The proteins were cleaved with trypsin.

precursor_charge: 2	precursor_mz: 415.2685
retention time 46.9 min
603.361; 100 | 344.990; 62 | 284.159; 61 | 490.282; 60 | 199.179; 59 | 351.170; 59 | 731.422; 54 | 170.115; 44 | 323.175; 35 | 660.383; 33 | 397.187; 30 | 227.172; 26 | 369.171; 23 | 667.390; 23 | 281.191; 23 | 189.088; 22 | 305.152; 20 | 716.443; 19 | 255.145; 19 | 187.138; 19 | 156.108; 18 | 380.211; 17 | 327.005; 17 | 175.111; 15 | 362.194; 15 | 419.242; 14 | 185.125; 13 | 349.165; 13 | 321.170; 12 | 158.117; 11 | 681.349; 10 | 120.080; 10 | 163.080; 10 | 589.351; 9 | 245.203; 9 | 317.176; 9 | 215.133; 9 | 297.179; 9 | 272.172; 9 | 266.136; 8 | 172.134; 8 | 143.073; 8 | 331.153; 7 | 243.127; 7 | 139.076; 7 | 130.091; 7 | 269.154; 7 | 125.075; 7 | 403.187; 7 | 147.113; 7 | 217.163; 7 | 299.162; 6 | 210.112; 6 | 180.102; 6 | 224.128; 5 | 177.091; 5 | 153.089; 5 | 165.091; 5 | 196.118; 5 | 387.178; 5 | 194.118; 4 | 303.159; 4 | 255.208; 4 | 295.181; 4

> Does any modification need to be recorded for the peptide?
Modifications to report: none.

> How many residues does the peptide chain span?
Length: 7 residues.

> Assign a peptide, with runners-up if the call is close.
1) LLIAFPR, probability 95%

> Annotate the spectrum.
120.080 imm F; 199.179 a2; 227.172 b2; 255.145 y2-NH3; 272.172 y2; 419.242 y3; 490.282 y4; 603.361 y5; 716.443 y6

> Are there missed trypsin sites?
No site was missed.

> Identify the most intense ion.
The signal at m/z 603.361 corresponds to y5, namely the last 5 residues (IAFPR), charge 1+.

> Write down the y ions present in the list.
y2, y3, y4, y5 and y6.